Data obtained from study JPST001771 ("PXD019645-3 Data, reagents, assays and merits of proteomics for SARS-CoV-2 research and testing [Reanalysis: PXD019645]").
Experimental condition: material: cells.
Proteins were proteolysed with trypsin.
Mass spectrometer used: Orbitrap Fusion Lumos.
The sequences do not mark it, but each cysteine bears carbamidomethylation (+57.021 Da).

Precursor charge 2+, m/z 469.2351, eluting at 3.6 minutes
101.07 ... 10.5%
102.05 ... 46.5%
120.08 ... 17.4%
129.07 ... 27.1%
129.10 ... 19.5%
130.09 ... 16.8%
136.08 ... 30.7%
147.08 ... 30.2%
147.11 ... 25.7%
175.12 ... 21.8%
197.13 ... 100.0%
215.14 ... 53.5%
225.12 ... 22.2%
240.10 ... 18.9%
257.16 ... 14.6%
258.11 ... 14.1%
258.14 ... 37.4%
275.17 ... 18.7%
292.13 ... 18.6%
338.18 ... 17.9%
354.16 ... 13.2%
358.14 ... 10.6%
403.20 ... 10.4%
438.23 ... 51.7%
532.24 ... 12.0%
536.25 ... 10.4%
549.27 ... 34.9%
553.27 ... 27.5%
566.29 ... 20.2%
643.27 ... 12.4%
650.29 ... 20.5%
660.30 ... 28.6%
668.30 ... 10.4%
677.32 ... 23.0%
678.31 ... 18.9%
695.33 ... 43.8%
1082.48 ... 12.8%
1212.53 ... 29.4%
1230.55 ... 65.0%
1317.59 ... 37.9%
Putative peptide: ELEQYQK (very high)
Mods: none
Calculated mass: 936.4553 Da
Backbone bonds with an ion: 5 of 6
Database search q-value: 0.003
Observed mass: 936.456 Da
Annotated peaks: 101.07 immonium Q, 102.05 a1, 129.10 y1-H2O, 130.09 y1-NH3, 136.08 immonium Y, 147.11 y1, 215.14 a2, 225.12 b2-H2O, 240.10 internal EQ-H2O, 257.16 y2-H2O, 258.11 internal EQ, 258.14 y2-NH3, 275.17 y2, 292.13 internal QY, 354.16 b3-H2O, 438.23 y3, 549.27 y4-NH3, 566.29 y4, 677.32 y5-H2O, 678.31 y5-NH3, 695.33 y5